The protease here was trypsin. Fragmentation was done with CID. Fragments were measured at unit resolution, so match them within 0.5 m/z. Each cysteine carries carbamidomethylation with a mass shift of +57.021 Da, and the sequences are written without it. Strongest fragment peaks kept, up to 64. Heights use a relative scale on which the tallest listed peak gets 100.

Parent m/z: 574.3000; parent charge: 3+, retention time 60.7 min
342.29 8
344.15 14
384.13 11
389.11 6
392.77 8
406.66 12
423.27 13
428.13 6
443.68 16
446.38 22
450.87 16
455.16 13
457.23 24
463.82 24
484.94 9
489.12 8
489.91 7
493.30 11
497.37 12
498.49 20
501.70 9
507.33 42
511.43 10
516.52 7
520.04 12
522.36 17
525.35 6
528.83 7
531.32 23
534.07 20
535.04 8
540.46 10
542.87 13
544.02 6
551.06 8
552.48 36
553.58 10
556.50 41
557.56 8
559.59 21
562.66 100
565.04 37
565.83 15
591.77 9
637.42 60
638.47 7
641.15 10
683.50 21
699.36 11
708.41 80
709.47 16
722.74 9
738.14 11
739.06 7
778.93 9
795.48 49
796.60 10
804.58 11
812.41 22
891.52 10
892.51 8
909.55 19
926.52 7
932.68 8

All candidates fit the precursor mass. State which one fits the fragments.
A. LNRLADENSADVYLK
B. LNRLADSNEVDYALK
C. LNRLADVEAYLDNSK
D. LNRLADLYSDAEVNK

Candidate A: LNRLADENSADVYLK. A count of matched b and y ions gives 19 for A, 9 for B, 7 for C and 8 for D.

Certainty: high
Matched peaks: 708.41 [y6], 637.42 [y5], 795.48 [y7], 507.33 [b9²⁺], 463.82 [b8²⁺], 812.41 [b7], 683.50 [b6], 909.55 [y8], 522.36 [y4], 709.47 [y6 isotope], 542.87 [b10²⁺], 423.27 [y3], 520.04 [y9²⁺], 497.37 [b4], 804.58 [y14²⁺], 540.46 [a5], 796.60 [y7 isotope], 342.29 [b6²⁺], 638.47 [y5 isotope], 926.52 [b8]